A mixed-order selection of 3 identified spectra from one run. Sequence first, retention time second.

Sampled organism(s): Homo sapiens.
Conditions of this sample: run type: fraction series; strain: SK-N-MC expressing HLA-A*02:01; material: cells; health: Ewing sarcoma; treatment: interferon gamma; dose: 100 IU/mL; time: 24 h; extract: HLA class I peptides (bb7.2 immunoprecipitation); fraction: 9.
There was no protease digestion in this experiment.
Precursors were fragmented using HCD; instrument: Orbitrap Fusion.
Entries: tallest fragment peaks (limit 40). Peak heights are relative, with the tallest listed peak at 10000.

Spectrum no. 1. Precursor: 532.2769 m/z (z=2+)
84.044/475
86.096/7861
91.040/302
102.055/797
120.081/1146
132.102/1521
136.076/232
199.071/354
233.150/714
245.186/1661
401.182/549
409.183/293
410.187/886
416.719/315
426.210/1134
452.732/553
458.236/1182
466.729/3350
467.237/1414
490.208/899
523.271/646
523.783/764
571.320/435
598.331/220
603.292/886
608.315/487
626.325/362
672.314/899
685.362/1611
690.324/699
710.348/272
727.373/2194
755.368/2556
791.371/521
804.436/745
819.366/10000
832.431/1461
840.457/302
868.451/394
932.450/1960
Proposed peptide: RM[Oxidation]ADLSELL
Confidence in the match: almost certain, 99%
Assignments:
84.044  E-H2O immonium
86.096  L/I immonium
102.055  E immonium
132.102  y1
245.186  y2
401.182  b7-H2O^2
410.187  b7^2
426.210  b4-CH4SO
466.729  b8^2
490.208  b4
523.271  parent-H2O^2
603.292  b5
626.325  b6-CH4SO
672.314  b6-H2O
690.324  b6
755.368  b7-CH4SO
791.371  a7
819.366  b7
868.451  b8-CH4SO
932.450  b8
RT (min): 71.2

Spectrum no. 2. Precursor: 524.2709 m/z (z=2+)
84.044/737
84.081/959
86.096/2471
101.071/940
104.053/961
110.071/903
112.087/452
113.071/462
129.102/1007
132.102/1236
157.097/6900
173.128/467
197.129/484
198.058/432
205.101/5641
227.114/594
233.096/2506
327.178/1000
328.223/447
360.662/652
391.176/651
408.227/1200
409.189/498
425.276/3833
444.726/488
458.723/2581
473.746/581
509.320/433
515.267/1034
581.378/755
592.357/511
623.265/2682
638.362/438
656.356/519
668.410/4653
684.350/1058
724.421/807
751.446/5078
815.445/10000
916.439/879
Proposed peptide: TMM[Oxidation]SRPPVL
Confidence in the match: almost certain, 99%
Assignments:
86.096  L/I immonium
104.053  M immonium
112.087  R-NH3 immonium
132.102  y1
197.129  internal-PV
205.101  a2
233.096  b2
328.223  y3
360.662  b6^2
391.176  internal-M[Oxidation]SR
408.227  y7^2
409.189  b7^2
425.276  y4
458.723  b8^2
473.746  y8^2
515.267  parent-H2O^2
581.378  y5
623.265  b5
668.410  y6
751.446  y7-CH4SO
815.445  y7
916.439  b8
RT (min): 44.6

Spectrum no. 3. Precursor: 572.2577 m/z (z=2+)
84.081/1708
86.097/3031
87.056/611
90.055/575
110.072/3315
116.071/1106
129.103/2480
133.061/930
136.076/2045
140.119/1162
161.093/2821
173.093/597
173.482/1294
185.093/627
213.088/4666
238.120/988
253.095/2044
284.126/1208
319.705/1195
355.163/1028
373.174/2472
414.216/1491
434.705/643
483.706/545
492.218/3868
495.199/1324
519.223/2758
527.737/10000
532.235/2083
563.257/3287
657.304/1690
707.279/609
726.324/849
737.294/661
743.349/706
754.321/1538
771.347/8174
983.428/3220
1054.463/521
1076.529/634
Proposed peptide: YLHDQNPDAA
Confidence in the match: almost certain, 99%
Assignments:
86.097  L/I immonium
87.056  N immonium
90.055  y1
110.072  H immonium
136.076  Y immonium
161.093  y2
185.093  internal-PD-CO
213.088  internal-PD
253.095  internal-HD
284.126  internal-PDA
355.163  y4-H2O
373.174  y4
414.216  b3
434.705  b7^2
483.706  b8-NH3^2
492.218  b8^2
495.199  internal-HDQN
519.223  b9-NH3^2
527.737  b9^2
563.257  parent-H2O^2
657.304  b5
743.349  a6
754.321  b6-NH3
771.347  b6
983.428  b8
1054.463  b9
RT (min): 26.3